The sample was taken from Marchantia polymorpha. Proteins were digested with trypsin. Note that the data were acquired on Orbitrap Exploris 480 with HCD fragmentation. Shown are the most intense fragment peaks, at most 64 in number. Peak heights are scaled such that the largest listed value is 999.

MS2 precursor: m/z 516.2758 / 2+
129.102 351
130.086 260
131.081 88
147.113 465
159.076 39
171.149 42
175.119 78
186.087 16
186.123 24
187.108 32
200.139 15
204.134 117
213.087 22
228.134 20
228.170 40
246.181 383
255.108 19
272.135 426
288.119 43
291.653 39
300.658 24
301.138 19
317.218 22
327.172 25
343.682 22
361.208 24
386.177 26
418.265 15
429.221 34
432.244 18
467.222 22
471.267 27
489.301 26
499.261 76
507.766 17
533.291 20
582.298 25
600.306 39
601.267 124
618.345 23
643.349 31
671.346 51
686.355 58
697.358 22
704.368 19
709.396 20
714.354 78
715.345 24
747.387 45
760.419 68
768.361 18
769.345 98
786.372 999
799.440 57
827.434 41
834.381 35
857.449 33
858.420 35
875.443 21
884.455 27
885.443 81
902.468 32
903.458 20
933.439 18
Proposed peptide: RN(deam)NITADVK - 0.99
Formula: C42H74N14O16
Calculated mass: 1030.5407 Da
Mass error: -3.6 ppm
Share of listed intensity explained: 76%
Precursor neutral mass: 1030.537 Da
Ion assignments:
- b7, 786.372
- y1, 147.113
- b2, 272.135
- y2, 246.181
- y1-H2O, 129.102
- y1-NH3, 130.086
- b7-NH3, 769.345
- b8, 885.443
- b4, 499.261
- y7, 760.419
- b6, 671.346
- internal TAD, 288.119
- y2-H2O, 228.170
- b5, 600.306
- b5-H2O^2, 291.653
- y8-NH3, 858.420
- y8-H2O^2, 429.221
- a8, 857.449
- a6, 643.349
- a4, 471.267
- b3, 386.177
- b6-H2O^2, 327.172
- b5-H2O, 582.298
- y3, 361.208
- b5^2, 300.658
- y8, 875.443
- internal NI, 228.134
- y5, 533.291
- b2-NH3, 255.108
- y4, 432.244
- b7-H2O, 768.361
- prec-NH3^2, 507.766
- internal NI-CO, 200.139